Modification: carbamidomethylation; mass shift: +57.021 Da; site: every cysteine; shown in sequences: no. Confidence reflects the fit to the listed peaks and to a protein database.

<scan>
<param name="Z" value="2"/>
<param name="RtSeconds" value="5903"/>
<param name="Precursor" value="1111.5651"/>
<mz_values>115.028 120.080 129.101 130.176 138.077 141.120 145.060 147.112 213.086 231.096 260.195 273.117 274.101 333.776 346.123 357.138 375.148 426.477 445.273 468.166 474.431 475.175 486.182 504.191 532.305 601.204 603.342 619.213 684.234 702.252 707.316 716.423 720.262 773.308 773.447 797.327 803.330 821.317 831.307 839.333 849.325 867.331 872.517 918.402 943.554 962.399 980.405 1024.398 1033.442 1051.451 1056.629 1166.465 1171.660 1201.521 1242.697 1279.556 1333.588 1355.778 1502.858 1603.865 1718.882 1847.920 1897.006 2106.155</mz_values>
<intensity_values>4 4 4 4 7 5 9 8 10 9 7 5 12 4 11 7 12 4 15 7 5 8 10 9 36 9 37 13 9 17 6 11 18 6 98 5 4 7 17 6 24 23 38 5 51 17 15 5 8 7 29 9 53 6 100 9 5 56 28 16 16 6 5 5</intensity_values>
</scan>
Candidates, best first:
#1 SGETEDTFIADLAVGLASGQIK, probability 0.99
PTMs: none
Monoisotopic mass: 2221.1114 Da
Precursor error: +1.9 ppm
Explained intensity: 82%
Bond coverage: 19 of 21
Protein match: phosphopyruvate hydratase (AXG93_2839s1230, A0A176VEL9)
Protein's organism: Marchantia polymorpha
Order taken from the database: S1-G2, G19-Q20
Explained peaks:
y13: 1242.697
y8: 773.447
y14: 1355.778
y12: 1171.660
y10: 943.554
y9: 872.517
y6: 603.342
y5: 532.305
y11: 1056.629
y15: 1502.858
b8-H2O: 849.325
b8: 867.331
b7: 720.262
b7-H2O: 702.252
b9-H2O: 962.399
y4: 445.273
b9: 980.405
b6: 619.213
b3: 274.101
b4: 375.148
y7: 716.423
int. TED: 346.123
b5-H2O: 486.182
int. ET-H2O: 213.086
b12: 1279.556
b5: 504.191
int. ET: 231.096
b2: 145.060
b6-H2O: 601.204
b10-H2O: 1033.442
y1: 147.112
y2: 260.195
b10: 1051.451
b4-H2O: 357.138
a8: 839.333
int. SGQ: 273.117
y1-H2O: 129.101
immonium F: 120.080

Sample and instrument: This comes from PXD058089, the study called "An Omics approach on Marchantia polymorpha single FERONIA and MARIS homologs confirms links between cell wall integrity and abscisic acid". Sample: Marchantia polymorpha. Protein cleavage by trypsin. Instrument used: Q Exactive Plus. Fragmentation used: HCD.